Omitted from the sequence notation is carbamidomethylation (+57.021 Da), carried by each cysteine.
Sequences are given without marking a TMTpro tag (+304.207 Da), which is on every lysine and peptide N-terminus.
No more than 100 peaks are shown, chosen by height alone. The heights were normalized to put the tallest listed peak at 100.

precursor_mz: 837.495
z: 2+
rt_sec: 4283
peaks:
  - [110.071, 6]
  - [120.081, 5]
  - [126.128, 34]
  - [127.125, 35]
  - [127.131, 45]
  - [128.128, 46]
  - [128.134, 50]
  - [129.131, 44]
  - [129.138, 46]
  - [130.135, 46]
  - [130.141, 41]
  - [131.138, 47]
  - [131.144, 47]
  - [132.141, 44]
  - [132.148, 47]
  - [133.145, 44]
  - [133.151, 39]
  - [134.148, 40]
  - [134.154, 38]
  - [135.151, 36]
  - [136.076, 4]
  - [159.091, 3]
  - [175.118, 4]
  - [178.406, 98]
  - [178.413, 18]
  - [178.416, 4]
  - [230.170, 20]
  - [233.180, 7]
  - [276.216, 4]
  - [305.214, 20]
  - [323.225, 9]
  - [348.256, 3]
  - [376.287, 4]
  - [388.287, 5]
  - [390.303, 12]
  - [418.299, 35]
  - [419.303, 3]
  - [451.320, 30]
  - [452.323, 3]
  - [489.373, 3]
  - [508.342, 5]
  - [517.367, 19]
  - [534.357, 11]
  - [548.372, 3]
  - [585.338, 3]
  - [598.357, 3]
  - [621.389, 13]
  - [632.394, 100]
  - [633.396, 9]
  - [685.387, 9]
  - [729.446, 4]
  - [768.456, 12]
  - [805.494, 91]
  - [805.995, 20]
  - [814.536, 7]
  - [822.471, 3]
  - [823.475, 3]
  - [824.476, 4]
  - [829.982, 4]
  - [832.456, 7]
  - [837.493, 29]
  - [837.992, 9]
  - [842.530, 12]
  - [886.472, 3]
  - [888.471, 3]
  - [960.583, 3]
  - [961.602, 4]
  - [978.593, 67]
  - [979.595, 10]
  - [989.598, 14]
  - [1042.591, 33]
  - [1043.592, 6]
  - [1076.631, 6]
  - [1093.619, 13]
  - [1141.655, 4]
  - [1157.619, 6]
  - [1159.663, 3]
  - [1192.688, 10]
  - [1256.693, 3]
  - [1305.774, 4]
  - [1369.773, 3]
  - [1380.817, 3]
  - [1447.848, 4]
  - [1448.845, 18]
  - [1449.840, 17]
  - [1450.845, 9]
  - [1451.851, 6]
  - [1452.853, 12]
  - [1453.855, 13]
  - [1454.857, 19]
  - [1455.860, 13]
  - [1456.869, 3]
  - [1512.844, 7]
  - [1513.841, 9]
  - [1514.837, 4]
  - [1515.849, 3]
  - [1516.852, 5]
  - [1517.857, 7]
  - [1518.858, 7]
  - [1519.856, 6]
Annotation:
y1	451.320
y2	598.357
y3	685.387
y4	832.456
y6	1042.591
y7	1157.619
y8	1256.693
b1	418.299
b2	517.367
b3	632.394
b4	729.446
b5	842.530
b6	989.598
b7	1076.631
y2-CH4SO	534.357
y3-CH4SO	621.389
y4-CH4SO	768.456
y6-CH4SO	978.593
y7-CH4SO	1093.619
y8-CH4SO	1192.688
b8-CH4SO	1159.663
a1	390.303
a2	489.373
a5	814.536
a6	961.602
precursor-CH4SO++	805.494
precursor++	837.493
imm(F)	120.081
cleaved tag	305.214
tag reporter	126.128
tag reporter	127.125
tag reporter	127.131
tag reporter	128.128
tag reporter	128.134
tag reporter	129.131
tag reporter	129.138
tag reporter	130.135
tag reporter	130.141
tag reporter	131.138
tag reporter	131.144
tag reporter	132.141
tag reporter	132.148
tag reporter	133.145
tag reporter	133.151
tag reporter	134.148
tag reporter	134.154
tag reporter	135.151
b1 M+1	419.303
y1 M+1	452.323
b3 M+1	633.396
precursor-CH4SO++ M+1	805.995
precursor++ M+1	837.992
y6-CH4SO M+1	979.595
y6 M+1	1043.592
Peptide: LVDPLFSM(ox)K [very strong]
Modifications: oxidation on M8
Chemical formula: C65[13C]14H130N12[15N]4O20S
Cleavages seen: 8 of 8
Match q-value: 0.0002
Protein: Glucosamine-6-phosphate deaminase 2 (GNPDA2, Q8TDQ7)
Location: 265-273
Order not fixed by the main ion series: none

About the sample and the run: Sampled organism(s): Homo sapiens. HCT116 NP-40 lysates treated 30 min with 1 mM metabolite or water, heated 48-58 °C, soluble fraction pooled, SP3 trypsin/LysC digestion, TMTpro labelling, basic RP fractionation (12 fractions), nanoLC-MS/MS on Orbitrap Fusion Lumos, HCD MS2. Recorded for this sample: strain: HCT116; material: cell lysate; extract: soluble fraction after 48-58 °C heat gradient; multiplexed treatments: water control, O-acetyl-ADP-ribose, ADP-ribose, nicotinamide, NAD, AMP (1 mM each). Proteins were proteolysed with trypsin. How were the spectra acquired? On Orbitrap Fusion Lumos, using HCD.